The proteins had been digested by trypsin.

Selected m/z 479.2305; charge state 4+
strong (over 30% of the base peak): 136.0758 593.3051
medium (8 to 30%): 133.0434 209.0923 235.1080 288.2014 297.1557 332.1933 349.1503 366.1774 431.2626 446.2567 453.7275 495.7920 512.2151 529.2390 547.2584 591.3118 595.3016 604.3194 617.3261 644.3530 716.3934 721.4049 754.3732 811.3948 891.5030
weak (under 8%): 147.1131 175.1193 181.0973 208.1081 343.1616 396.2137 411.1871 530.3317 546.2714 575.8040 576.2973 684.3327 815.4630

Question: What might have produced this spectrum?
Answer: QPASYC(+57.02)GC(+57.02)VGLKPTYGR, secure

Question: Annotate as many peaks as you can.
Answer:
y5	593.3051
imm. Y	136.0758
y8++	446.2567
y11++	604.3194
y6	721.4049
y9++	495.7920
y8	891.5030
b5-H2O	529.2390
b4-H2O	366.1774
imm. C(cam)	133.0434
b2-NH3	209.0923
b5	547.2584
b3	297.1557
y10++	575.8040
b2-H2O	208.1081
y1	175.1193
y12++	684.3327

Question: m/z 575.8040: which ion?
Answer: The peak at m/z 575.8040 is y10++: the last 10 residues (CVGLKPTYGR), charge 2+.

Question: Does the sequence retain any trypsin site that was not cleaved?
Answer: Zero missed sites.

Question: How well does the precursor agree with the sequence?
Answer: The calculated m/z is 479.2304, so the error is +0.3 ppm.

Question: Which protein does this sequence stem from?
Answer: Glutamyl-tRNA(Gln) amidotransferase subunit A (gatA, P56114, Helicobacter pylori), residues 155 to 171.